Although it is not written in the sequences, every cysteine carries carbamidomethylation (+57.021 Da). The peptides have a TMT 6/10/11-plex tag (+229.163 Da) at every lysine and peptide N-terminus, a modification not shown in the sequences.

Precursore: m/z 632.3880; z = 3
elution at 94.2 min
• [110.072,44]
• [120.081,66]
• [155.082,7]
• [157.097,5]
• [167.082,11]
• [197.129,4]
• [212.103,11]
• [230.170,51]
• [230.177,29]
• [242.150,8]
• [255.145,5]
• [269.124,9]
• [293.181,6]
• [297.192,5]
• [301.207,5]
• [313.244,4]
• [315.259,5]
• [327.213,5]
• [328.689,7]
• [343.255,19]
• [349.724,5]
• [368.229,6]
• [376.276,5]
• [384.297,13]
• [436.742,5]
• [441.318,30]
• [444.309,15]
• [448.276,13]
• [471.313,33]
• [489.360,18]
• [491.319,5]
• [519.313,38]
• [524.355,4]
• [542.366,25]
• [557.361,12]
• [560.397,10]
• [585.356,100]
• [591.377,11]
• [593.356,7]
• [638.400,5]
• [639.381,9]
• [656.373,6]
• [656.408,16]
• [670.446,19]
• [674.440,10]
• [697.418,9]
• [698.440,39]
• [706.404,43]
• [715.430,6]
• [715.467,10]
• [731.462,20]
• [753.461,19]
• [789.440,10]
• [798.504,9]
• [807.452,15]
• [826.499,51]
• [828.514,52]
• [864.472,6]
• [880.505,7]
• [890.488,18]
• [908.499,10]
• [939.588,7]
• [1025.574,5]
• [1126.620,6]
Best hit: LQNLQLQPGNAKL (confidence 0.99)
Elemental formula: C79[13C]8H149N21[15N]2O23
Theoretical neutral mass: 1894.1406 Da
Precursor error: +0.8 ppm
Matched intensity: 44%
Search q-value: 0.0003
Fragment annotation:
intact tag	230.170
int(PGN)	269.124
a1	315.259
b1	343.255
b2	471.313
y2	489.360
a3	557.361
y3	560.397
b3	585.356
a4	670.446
y4	674.440
int(PGNAK)	697.418
b4	698.440
y5	731.462
a5	798.504
b5	826.499
y6	828.514
b6	939.588
Likely also present: AFAHITGGGLLENIPR (3+), giving b2 448.276, b3 519.313, b4 656.373, y10 1025.574, y11 1126.620

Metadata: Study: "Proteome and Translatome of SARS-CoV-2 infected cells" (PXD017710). In terms of species, the sample is from Homo sapiens. For digestion, trypsin was used. The measurements used Q Exactive HF as the mass spectrometer and HCD for fragmentation.